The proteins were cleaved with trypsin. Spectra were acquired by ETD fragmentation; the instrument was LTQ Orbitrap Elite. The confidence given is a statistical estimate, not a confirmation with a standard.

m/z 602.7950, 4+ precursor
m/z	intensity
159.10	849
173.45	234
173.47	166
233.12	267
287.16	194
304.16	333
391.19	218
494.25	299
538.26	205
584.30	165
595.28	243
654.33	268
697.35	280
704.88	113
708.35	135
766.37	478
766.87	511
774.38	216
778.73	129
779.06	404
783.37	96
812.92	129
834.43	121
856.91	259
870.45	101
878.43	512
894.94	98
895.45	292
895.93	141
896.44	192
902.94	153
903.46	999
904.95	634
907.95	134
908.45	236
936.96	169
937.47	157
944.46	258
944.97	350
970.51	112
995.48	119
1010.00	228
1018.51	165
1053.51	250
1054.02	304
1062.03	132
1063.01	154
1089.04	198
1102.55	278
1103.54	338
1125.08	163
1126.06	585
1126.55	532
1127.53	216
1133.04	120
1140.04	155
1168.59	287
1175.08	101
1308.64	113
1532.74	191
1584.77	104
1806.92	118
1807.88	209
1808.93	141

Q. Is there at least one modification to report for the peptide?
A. No reportable modification.

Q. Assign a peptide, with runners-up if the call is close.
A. QSASFGSPVHSEALAPESVSHQR
Match probability: 99%

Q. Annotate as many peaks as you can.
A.
z1: 159.10
c2: 233.12
z2: 287.16
c3: 304.16
c4: 391.19
c5: 538.26
c6: 595.28
z12²⁺: 654.33
z6: 697.35
c14²⁺: 708.35
z14²⁺: 766.37
z14²⁺ 13C: 766.87
c17²⁺: 856.91
c9: 878.43
z17²⁺: 907.95
z9+H: 995.48
z19²⁺: 1010.00
z20²⁺: 1053.51
z21²⁺: 1089.04
c11: 1102.55
c11 13C: 1103.54
c22²⁺: 1126.06
z14+H: 1532.74

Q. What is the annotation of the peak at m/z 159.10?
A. It is z1 at m/z 159.10: the last residue (R), charge 1+.

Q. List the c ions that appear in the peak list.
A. c2, c3, c4, c5, c6, c9, c11, c14, c17 and c22.

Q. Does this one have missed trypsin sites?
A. No site was missed.